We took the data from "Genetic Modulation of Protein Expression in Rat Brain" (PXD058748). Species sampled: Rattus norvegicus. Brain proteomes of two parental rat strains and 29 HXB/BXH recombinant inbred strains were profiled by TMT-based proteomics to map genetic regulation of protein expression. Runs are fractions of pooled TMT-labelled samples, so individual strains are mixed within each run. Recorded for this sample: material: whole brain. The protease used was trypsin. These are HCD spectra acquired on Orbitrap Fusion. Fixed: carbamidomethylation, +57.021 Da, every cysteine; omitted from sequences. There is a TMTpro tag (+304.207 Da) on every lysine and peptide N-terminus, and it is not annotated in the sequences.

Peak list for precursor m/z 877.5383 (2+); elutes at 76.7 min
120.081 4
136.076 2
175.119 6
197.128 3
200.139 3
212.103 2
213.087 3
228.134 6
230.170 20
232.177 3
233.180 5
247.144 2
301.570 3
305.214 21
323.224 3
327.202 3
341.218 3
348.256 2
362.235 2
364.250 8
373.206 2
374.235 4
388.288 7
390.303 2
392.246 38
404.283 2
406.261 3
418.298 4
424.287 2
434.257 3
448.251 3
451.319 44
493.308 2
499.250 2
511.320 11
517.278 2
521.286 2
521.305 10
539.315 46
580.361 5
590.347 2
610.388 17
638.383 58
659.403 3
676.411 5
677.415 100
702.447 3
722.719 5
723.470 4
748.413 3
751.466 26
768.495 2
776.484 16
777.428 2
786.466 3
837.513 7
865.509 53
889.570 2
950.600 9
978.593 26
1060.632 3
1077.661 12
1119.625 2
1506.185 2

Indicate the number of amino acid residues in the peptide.
Length: 10 residues.

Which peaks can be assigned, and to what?
immonium F	120.08
internal VP	197.13
internal IN-CO	200.14
internal IN	228.13
internal FV	247.14
intact tag	305.21
internal VIN	327.20
internal INI	341.22
a1	364.25
b1	392.25
y1	451.32
y6-H2O++	493.31
a2	511.32
b2-H2O	521.31
b2	539.32
y2	580.36
a3	610.39
b3	638.38
y3-H2O	659.40
y3	677.42
a4	723.47
b4	751.47
y4	776.48
a5	837.51
b5	865.51
y5	889.57
a6	950.60
b6	978.59
b7-NH3	1060.63
b7	1077.66

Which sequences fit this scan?
SFVINIVPEK (prob. 0.99)